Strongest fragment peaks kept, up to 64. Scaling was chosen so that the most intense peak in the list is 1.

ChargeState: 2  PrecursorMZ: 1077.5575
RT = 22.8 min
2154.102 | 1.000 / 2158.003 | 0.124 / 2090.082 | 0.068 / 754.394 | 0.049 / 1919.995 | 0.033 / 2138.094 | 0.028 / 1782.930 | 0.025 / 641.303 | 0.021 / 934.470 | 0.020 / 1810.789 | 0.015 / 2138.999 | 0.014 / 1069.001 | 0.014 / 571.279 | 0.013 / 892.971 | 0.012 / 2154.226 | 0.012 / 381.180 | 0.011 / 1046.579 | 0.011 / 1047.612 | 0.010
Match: FSHPTALPQQLPSQQLM(ox)SK - fairly high
Modified residues: oxidation on M17 | Elemental formula: C95H152N26O29S | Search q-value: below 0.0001 | Species: Mus musculus
Fragment ions: 381.18 [y3], 641.30 [b6], 754.39 [b7], 934.47 [y8], 1782.93 [y16], 1920.00 [y17], 2154.10 [p]

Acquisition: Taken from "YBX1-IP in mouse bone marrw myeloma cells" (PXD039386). The biological material was derived from Mus musculus. Digestion was done with trypsin. Data were collected with CID fragmentation on Q Exactive HF.